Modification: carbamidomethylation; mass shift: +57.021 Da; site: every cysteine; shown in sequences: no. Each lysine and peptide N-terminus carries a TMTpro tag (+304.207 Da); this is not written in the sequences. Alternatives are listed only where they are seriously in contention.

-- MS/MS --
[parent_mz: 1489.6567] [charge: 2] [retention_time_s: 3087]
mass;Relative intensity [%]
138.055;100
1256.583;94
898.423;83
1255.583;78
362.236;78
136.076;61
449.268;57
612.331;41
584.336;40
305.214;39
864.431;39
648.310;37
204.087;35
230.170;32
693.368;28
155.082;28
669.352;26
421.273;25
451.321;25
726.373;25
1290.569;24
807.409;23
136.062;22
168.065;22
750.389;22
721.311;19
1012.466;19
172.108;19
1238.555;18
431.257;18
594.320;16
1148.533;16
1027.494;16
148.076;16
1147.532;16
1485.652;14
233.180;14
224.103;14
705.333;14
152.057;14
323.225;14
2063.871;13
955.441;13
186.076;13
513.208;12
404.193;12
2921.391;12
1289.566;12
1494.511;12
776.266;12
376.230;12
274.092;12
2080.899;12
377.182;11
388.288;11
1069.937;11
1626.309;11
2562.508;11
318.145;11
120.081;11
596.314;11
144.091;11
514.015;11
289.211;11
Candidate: GSYGGGDGGYNGFGGDGGNYGGGPGYSSR[+28.0313] - very weak, 30%
Observed mass: 2977.299 Da
Ion assignments: 362.236 -> b1, 449.268 -> b2, 612.331 -> b3, 669.352 -> b4, 726.373 -> b5, 898.423 -> b7, 955.441 -> b8, 1012.466 -> b9, 1289.566 -> b11, 1238.555 -> y13-H2O, 431.257 -> b2-H2O, 594.320 -> b3-H2O, 421.273 -> a2, 584.336 -> a3, 155.082 -> internal GP, 318.145 -> internal PGY, 120.081 -> F immonium, 136.076 -> Y immonium, 305.214 -> intact tag

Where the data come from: Organism(s): Mus musculus. Sample details: run type: fraction series; material: leukemia cells from xenograft; health: CRLF2-rearranged Ph-like B-cell acute lymphoblastic leukemia; treatment: ruxolitinib in vivo; extract: TiO2 phosphopeptide enrichment; mixed channels: ruxolitinib 0, 3, 7, 28, 56 days in two xenograft models; fraction: 15. The enzyme used for digestion was trypsin. Peptides were fragmented with HCD and the spectra were recorded on Q Exactive HF.